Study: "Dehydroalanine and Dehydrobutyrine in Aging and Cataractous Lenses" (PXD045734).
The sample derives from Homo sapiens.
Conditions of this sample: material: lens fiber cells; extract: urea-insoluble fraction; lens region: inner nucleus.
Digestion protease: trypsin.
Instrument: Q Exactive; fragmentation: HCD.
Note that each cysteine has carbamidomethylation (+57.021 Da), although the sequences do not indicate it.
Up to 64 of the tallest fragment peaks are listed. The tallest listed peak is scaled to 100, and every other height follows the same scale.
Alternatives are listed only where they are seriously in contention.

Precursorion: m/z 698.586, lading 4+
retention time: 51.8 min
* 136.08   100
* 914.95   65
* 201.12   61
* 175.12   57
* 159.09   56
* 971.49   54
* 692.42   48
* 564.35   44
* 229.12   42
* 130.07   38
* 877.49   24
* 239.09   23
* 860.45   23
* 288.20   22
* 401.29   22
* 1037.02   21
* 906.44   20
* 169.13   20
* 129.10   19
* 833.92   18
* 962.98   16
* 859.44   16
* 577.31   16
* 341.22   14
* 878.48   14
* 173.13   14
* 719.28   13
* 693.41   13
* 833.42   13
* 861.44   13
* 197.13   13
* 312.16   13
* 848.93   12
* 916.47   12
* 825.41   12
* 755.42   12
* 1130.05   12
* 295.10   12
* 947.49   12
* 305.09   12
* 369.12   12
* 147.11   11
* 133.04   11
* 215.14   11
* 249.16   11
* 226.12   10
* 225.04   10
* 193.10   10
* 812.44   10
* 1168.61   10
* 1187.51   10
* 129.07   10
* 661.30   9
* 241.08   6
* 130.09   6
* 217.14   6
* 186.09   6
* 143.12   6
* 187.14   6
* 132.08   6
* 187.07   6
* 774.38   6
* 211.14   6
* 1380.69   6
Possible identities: {"VESGCWMLYERPN(deam)YQGQQYLLR": "85%", "VESGCWMLYERPNYQ(deam)GQQYLLR": "5%"}
These differ only in where the modification sits.
Molecular formula: C124H183N33O37S2; Calculated monoisotopic mass: 2790.2894 Da; Intensity explained: 63%; Taxon: Homo sapiens
Identified fragments for the leading candidate:
* 136.08   100 Y immonium
* 914.95   65 y14^2
* 201.12   61 a2
* 175.12   57 y1
* 159.09   56 W immonium
* 971.49   54 y15^2
* 692.42   48 y5
* 564.35   44 y4
* 229.12   42 b2
* 130.07   38 ?
* 877.49   24 y7
* 239.09   23 ?
* 860.45   23 y7-NH3
* 288.20   22 y2
* 401.29   22 y3
* 1037.02   21 y16^2
* 906.44   20 y14-NH3^2
* 169.13   20 ?
* 129.10   19 ?
* 833.92   18 y13^2 isotope
* 962.98   16 y15-NH3^2
* 859.44   16 ?
* 577.31   16 ?
* 341.22   14 ?
* 878.48   14 ?
* 173.13   14 ?
* 719.28   13 b6
* 693.41   13 ?
* 833.42   13 y13^2
* 861.44   13 ?
* 197.13   13 ?
* 312.16   13 ?
* 848.93   12 ?
* 916.47   12 ?
* 825.41   12 ?
* 755.42   12 ?
* 1130.05   12 y17^2
* 295.10   12 ?
* 947.49   12 ?
* 305.09   12 int. SGC
* 369.12   12 ?
* 147.11   11 ?
* 133.04   11 C(cam) immonium
* 215.14   11 ?
* 249.16   11 ?
* 226.12   10 ?
* 225.04   10 ?
* 193.10   10 ?
* 812.44   10 ?
* 1168.61   10 y9
* 1187.51   10 b19-NH3^2
* 129.07   10 ?
* 661.30   9 ?
* 241.08   6 ?
* 130.09   6 ?
* 217.14   6 ?
* 186.09   6 int. QG
* 143.12   6 ?
* 187.14   6 ?
* 132.08   6 ?
* 187.07   6 ?
* 774.38   6 ?
* 211.14   6 ?
* 1380.69   6 y11